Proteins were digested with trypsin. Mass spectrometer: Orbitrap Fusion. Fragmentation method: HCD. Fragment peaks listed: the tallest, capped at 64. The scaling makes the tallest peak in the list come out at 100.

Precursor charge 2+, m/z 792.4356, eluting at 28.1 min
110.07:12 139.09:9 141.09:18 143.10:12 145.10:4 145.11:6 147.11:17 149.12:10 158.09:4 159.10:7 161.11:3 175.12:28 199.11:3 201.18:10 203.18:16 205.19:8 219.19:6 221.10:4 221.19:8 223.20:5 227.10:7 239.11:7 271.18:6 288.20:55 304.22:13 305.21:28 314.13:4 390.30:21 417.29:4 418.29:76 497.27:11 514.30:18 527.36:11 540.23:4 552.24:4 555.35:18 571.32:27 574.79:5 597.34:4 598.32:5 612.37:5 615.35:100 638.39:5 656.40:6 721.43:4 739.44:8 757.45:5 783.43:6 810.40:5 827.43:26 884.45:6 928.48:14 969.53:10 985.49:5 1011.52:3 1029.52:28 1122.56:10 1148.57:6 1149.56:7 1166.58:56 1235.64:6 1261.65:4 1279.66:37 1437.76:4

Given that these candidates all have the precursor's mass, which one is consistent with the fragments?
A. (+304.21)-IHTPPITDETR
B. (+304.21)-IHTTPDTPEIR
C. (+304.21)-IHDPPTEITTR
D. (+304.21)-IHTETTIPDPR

B, namely (+304.21)-IHTTPDTPEIR.

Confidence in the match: 99%
Peaks accounted for: 110.07 [H immonium]; 158.09 [y1-NH3]; 175.12 [y1]; 199.11 [internal TP]; 221.10 [internal HT-H2O]; 227.10 [internal PE]; 239.11 [internal HT]; 271.18 [y2-NH3]; 288.20 [y2]; 314.13 [internal TPD]; 497.27 [y4-NH3]; 514.30 [y4]; 527.36 [a2]; 540.23 [internal PDTPE]; 555.35 [b2]; 574.79 [y10-H2O(2+)]; 597.34 [y5-H2O]; 598.32 [y5-NH3]; 615.35 [y5]; 638.39 [b3-H2O]; 656.40 [b3]; 739.44 [b4-H2O]; 757.45 [b4]; 783.43 [parent-H2O(2+)]; 810.40 [y7-NH3]; 827.43 [y7]; 928.48 [y8]; 969.53 [b6]; 1011.52 [y9-H2O]; 1029.52 [y9]; 1148.57 [y10-H2O]; 1149.56 [y10-NH3]; 1166.58 [y10]